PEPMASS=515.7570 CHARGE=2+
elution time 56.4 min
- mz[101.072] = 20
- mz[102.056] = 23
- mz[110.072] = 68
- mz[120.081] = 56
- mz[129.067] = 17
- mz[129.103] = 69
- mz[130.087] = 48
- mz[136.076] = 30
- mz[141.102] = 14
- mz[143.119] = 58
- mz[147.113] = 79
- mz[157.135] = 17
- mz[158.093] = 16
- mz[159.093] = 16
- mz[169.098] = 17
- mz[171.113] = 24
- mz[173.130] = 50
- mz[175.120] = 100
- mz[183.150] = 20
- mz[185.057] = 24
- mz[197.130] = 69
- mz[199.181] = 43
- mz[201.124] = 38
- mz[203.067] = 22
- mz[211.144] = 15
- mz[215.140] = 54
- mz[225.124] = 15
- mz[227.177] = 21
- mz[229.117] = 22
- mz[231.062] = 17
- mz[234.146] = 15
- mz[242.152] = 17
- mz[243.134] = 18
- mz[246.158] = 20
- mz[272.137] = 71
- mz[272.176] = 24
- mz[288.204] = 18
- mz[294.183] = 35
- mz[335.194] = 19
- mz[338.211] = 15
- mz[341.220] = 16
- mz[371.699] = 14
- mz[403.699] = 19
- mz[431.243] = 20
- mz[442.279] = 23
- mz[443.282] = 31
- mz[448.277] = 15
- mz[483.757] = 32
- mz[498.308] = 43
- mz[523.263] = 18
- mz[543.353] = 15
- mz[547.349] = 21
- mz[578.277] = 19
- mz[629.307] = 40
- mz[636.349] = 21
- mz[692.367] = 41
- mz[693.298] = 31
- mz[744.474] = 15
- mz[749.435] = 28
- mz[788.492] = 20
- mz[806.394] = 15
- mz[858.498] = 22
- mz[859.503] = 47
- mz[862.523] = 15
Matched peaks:
147.113,y(1)
129.103,y(1)-H2O
197.130,a(2)
110.072,imm. H
120.081,imm. F
130.087,y(1)-NH3
629.307,y(5)-CH4SO
294.183,y(2)
483.757,parent-CH4SO 2+
693.298,y(5)
431.243,y(3)
101.072,imm. Q
578.277,y(4)
403.699,y(6) 2+
806.394,y(6)
225.124,b(2)
338.211,b(3)
371.699,y(6)-CH4SO 2+
Possible peptides:
* [Gln->pyro-Glu]-QLLDM[Oxidation]HFK (99%)
Elemental formula: C47H71N11O13S
Mass error: +4.0 ppm
Intensity explained: 35%
Bond coverage: 6 of 7
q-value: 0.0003
Protein: Transcriptional repressor CTCF (CTCF, P49711)
Position in protein: 536-543
Protein's organism: Homo sapiens
Neutral mass: 1029.499 Da
Stretches of unproven order: Q1-L2

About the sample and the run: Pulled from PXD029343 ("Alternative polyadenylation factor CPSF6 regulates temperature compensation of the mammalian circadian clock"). Taxon: Homo sapiens. Conditions of this sample: strain: U-2 OS; material: cells. Proteins were proteolysed with trypsin. Data were collected with HCD fragmentation on Q Exactive HF.